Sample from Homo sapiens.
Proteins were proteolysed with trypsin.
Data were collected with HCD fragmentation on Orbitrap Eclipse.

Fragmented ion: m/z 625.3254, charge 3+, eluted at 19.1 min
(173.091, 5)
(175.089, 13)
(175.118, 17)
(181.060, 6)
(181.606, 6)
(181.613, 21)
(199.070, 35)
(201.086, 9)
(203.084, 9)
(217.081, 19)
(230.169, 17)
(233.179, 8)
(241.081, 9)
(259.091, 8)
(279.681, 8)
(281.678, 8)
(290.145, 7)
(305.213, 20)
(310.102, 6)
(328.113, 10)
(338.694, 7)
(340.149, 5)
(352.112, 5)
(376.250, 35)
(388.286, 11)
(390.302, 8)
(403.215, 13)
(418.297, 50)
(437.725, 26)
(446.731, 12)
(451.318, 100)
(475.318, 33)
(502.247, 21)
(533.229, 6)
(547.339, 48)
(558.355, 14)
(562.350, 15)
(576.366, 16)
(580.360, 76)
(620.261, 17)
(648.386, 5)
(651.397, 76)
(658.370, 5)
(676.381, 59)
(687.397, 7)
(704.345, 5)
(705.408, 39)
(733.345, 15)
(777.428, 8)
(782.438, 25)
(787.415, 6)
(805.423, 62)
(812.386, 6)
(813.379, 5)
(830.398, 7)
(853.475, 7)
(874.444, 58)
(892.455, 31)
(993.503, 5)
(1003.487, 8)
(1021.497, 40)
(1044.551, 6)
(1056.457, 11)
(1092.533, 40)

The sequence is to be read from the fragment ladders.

For the precursor at m/z 625.3254 in charge state 3+, the neutral mass is 1872.954 Da.

Reading the y ions from the C-terminus, with water plus a proton (19.018) as the start:
y1 451.318: +432.300 = K(+304.21)
y2 580.360: +129.042 = E
y3 651.397: +71.037 = A
y4 782.438: +131.041 = M
y5 853.475: +71.037 = A
Final y -> MH+: 1020.49 = an unresolved gap

b series, reading in from the N-terminus, initial value a proton (1.007):
b1 418.297: +417.290 = L/I with the terminal +304.21
b2 547.339: +129.042 = E
b3 676.381: +129.042 = E
b4 805.423: +129.042 = E
b5 892.455: +87.032 = S
b6 1021.497: +129.042 = E
b7 1092.533: +71.036 = A

Match: [TMTpro]-IEEESEAMAEK[TMTpro], calculated mass 1872.964 Da. These steps cannot tell L from I.

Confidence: firm
Interpreted peaks:
internal EA-CO	173.091
internal AM-CO	175.089
internal ES-H2O	199.070
internal EA	201.086
internal AM	203.084
internal ES	217.081
internal EE-H2O	241.081
internal EE	259.091
y2-H2O²⁺	281.678
tag ion	305.213
a1	390.302
b1	418.297
y1	451.318
b2	547.339
y2-H2O	562.350
y2	580.360
a3	648.386
y3	651.397
b3-H2O	658.370
b3	676.381
a4	777.428
y4	782.438
b4-H2O	787.415
b4	805.423
y5	853.475
b5-H2O	874.444
b5	892.455
a6	993.503
b6-H2O	1003.487
b6	1021.497
b7	1092.533